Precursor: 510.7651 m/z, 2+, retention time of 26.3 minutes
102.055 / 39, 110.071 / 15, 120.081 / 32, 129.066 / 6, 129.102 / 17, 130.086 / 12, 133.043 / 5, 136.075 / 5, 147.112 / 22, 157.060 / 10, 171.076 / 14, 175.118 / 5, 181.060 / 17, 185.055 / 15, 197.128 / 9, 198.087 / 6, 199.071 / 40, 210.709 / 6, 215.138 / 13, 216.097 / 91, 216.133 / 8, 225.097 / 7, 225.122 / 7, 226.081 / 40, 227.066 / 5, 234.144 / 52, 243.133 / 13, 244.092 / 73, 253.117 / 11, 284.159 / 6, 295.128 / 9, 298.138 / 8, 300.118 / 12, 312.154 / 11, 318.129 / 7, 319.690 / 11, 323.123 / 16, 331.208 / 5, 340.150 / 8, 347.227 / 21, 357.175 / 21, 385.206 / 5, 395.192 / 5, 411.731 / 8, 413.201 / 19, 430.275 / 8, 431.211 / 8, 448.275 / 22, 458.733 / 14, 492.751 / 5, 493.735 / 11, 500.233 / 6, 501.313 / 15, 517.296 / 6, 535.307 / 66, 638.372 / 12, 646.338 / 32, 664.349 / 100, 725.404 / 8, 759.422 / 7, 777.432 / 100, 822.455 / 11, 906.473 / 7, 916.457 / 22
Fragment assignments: {"147.112": "y1 +K", "234.144": "y2 +S", "347.227": "y3 +L", "448.275": "y4 +T", "535.307": "y5 +S", "664.349": "y6 +E", "777.432": "y7 +L", "906.473": "y8 +E", "244.092": "b2 +NE", "357.175": "b3 +L", "129.102": "y1-H2O", "130.086": "y1-NH3", "216.133": "y2-H2O", "517.296": "y5-H2O", "646.338": "y6-H2O", "759.422": "y7-H2O", "226.081": "b2-H2O", "227.066": "b2-NH3", "340.150": "b3-NH3", "216.097": "a2", "197.128": "internal TL-H2O", "215.138": "internal TL", "225.122": "internal EL-H2O", "243.133": "internal EL", "300.118": "internal EST-H2O", "318.129": "internal EST", "431.211": "internal LEST", "102.055": "Imm-E"}
Best hit: NELESTLSK
Reliability: confident
Modifications: none
Theoretical neutral mass: 1019.5135 Da
Mass error: +2.1 ppm
Cleavages seen: 8 of 8
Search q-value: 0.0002
Measured neutral mass: 1019.516 Da
Residues whose order the peaks leave open: none

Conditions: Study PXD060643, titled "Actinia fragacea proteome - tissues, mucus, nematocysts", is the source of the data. Taxon: Actinia fragacea. Sample conditions: material: nematocysts; extract: SDT buffer protein extract, trypsin digest. Proteolytic enzyme: trypsin. Mass spectrometer used: Q Exactive HF.